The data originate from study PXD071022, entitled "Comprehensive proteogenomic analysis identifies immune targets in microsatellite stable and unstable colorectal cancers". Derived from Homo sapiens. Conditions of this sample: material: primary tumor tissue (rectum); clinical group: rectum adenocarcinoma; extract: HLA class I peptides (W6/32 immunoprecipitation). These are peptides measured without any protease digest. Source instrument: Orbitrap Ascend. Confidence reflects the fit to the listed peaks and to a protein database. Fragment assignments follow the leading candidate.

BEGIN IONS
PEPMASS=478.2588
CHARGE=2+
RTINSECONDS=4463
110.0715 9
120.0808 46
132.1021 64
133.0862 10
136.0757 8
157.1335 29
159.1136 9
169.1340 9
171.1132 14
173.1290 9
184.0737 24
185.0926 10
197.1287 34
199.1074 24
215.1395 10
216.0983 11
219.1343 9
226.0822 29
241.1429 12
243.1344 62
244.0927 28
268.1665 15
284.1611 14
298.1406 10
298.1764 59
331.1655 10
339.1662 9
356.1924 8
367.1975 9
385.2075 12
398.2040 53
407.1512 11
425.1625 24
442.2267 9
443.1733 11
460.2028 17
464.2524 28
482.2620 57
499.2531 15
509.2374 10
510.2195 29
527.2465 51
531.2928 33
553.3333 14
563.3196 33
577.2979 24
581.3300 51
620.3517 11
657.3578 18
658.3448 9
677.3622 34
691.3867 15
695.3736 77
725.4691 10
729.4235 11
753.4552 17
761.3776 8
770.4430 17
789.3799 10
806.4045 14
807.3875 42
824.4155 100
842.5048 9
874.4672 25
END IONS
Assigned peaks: [(132.1021, "y1"), (658.3448, "y6"), (199.1074, "b2"), (298.1764, "b3"), (482.2620, "b5"), (581.3300, "b6"), (695.3736, "b7"), (824.4155, "b8"), (243.1344, "y2-H2O"), (464.2524, "b5-H2O"), (563.3196, "b6-H2O"), (677.3622, "b7-H2O"), (806.4045, "b8-H2O"), (807.3875, "b8-NH3"), (171.1132, "a2"), (553.3333, "a6"), (169.1340, "internal PV-CO"), (185.0926, "internal PS"), (197.1287, "internal PV"), (216.0983, "internal NE-CO"), (226.0822, "internal NE-H2O"), (244.0927, "internal NE"), (284.1611, "internal VPS"), (398.2040, "internal PSVN"), (527.2465, "internal PSVNE")]
Best candidate: TPVPSVNEL
Reliability: very strong
Not ruled out: none
Mods: none
Monoisotopic mass: 954.5022 Da
Intensity explained: 61%
Source protein: InaD-like protein (PATJ, Q8NI35)
Protein positions: 898-906